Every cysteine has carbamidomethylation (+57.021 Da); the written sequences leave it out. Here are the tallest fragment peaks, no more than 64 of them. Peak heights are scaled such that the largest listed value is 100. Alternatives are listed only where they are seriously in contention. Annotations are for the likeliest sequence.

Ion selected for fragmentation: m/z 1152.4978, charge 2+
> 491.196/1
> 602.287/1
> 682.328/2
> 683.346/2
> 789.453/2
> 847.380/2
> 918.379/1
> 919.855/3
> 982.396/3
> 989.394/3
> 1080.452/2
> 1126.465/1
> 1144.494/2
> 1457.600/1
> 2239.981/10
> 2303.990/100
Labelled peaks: y7 (918.379), y8 (989.394), y9 (1126.465), y12 (1457.600), b7 (847.380), b6-H2O (682.328), p (2303.990)
Possible sequences:
  VLEQTEM[+15.9949]PSFHAQYM[+15.9949]DSMK (outside chance, 35%)
  VLEQTEM[+15.9949]PSFHAQYMDSM[+15.9949]K (outside chance, 25%)
  something else (uncertain, 40%)
The fragments leave the site open.
Measured neutral mass: 2302.981 Da

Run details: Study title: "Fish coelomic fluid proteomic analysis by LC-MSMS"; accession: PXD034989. Protein digestion was performed with trypsin. Note that the instrument was timsTOF Pro.